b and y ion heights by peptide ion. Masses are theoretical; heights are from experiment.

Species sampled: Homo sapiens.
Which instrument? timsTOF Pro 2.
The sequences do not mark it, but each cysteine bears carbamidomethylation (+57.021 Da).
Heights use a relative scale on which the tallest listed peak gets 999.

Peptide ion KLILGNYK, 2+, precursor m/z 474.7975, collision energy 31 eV
310.176 655 y2
424.219 732 y3
481.241 896 y4
594.325 301 y5
707.409 999 y6
802.482 396 b7
820.493 525 y7

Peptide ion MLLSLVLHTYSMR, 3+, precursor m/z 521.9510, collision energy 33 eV
245.132 260 b2
393.191 256 y3
397.684 484 y6++
445.248 315 b4
454.226 425 y7++
503.761 142 y8++
556.255 287 y4
560.303 322 y9++
603.819 625 y10++
657.302 594 y5
660.361 645 y11++
716.903 342 y12++
794.361 999 y6
907.445 677 y7
1006.514 342 y8
1119.598 385 y9
1206.630 256 y10
1319.714 260 y11

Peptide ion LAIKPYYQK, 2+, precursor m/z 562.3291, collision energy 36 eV
438.235 174 y3
523.360 330 b5
601.298 282 y4
686.424 391 b6
698.351 999 y5
826.446 326 y6
939.530 387 y7
1010.567 113 y8

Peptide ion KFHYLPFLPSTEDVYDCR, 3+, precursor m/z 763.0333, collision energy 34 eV
335.150 133 y2
523.795 284 b8++
572.321 250 b9++
613.240 527 y4
615.837 231 b10++
621.259 999 y10++
677.801 395 y11++
689.377 385 b5
712.308 324 y5
799.861 274 y13++
827.335 244 y6
837.930 222 b14++
919.462 231 b15++
933.498 31 b7
956.378 262 y7
1006.465 210 y16++
1046.582 170 b8
1057.426 256 y8
1144.458 364 y9
1230.667 31 b10
1241.510 176 y10
1354.594 157 y11
1460.757 65 b12

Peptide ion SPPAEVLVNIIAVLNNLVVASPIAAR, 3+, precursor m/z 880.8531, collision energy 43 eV
246.156 334 y2
482.225 103 b5
527.330 557 y5
581.293 211 b6
614.362 538 y6
685.399 561 y7
694.377 350 b7
784.468 999 y8
793.445 498 b8
883.536 792 y9
907.488 287 b9
996.620 310 y10
1020.572 346 b10
1110.663 370 y11
1133.656 159 b11
1144.689 40 y22++
1204.694 326 b12
1224.706 239 y12
1303.762 302 b13
1337.790 92 y13
1436.858 211 y14
1530.889 219 b15

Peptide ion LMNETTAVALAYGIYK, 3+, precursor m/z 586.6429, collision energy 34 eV
310.176 306 y2
359.175 296 b3
414.237 176 y7++
423.260 206 y3
480.282 214 y4
488.217 164 b4
643.345 157 y5
690.313 234 b6
714.382 999 y6
761.350 263 b7
827.466 559 y7
860.418 164 b8
898.503 763 y8
931.455 162 b9
997.572 256 y9
1044.539 137 b10
1068.609 132 y10
1169.656 152 y11

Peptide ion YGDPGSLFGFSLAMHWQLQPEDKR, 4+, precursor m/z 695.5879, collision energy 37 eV
303.214 385 y2
322.672 573 y5++
336.119 477 b3
418.241 396 y3
433.172 365 b4
490.193 482 b5
547.283 91 y4
577.225 472 b6
600.312 522 y9++
644.336 943 y5
668.841 456 y10++
690.309 533 b7
734.362 122 y11++
769.880 568 y12++
772.395 325 y6
826.422 416 y13++
837.378 492 b8
869.938 446 y14++
885.479 167 y7
894.399 335 b9
943.473 380 y15++
971.983 999 y16++
1013.537 467 y8
1045.517 695 y17++
1068.504 451 b19++
1102.059 401 y18++
1174.086 416 y20++
1199.617 193 y9
1336.676 238 y10
1443.661 223 b14

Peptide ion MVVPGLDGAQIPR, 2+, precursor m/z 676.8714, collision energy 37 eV
231.116 18 b2
272.172 94 y2
330.185 55 b3
385.256 42 y3
427.237 48 b4
484.259 55 b5
513.314 29 y4
584.352 50 y5
597.343 22 b6
641.373 189 y6
712.370 39 b7
756.400 50 y7
769.391 32 b8
840.428 45 b9
869.484 113 y8
926.505 385 y9
968.487 24 b10
1023.558 999 y10
1081.571 40 b11
1122.627 90 y11
1221.695 14 y12